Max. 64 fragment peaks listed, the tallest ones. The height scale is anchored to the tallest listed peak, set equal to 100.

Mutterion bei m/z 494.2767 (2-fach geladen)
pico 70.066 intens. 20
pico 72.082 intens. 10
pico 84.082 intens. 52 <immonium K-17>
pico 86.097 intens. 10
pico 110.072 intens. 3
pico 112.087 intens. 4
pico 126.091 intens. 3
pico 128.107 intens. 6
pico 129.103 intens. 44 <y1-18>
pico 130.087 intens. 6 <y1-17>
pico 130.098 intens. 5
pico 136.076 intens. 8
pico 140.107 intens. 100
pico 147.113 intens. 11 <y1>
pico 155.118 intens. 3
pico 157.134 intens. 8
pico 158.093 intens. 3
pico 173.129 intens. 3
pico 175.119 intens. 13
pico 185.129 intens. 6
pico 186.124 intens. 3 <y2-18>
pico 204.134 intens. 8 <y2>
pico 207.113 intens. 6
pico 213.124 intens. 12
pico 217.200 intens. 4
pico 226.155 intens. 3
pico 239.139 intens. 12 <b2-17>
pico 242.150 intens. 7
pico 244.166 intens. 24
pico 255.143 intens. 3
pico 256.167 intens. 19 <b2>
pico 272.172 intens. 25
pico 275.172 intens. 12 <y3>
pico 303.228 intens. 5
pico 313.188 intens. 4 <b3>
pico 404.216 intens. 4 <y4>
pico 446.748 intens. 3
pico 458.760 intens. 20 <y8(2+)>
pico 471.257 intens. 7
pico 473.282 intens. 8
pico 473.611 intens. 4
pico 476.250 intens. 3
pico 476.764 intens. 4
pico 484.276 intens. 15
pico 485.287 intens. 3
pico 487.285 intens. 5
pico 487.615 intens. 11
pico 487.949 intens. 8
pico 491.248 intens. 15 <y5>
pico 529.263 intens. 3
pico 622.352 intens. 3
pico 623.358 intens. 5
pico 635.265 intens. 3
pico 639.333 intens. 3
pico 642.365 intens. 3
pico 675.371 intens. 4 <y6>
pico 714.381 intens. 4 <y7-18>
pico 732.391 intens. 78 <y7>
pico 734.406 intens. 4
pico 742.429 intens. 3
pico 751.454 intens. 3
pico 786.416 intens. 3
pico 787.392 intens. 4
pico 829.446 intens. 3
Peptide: AK[Propionyl]GK[Propionyl]SEAGK
Match probability: 90%
Calculated mass: 986.5397 Da; Precursor error: -0.8 ppm; Backbone bonds with an ion: 8 of 8; Protein match: High mobility group protein B2 (HMGB2, P26583); Residues: 164-172; Species: Homo sapiens

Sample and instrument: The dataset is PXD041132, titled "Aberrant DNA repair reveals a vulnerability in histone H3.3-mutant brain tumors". The sample was taken from Homo sapiens. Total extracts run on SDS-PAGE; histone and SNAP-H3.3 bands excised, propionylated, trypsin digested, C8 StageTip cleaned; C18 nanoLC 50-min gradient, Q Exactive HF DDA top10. Recorded for this sample: strain: U2OS; material: cells (histone gel bands from total extract). Protease for the digest: trypsin. For these measurements the instrument was Q Exactive HF and fragmentation was done by HCD.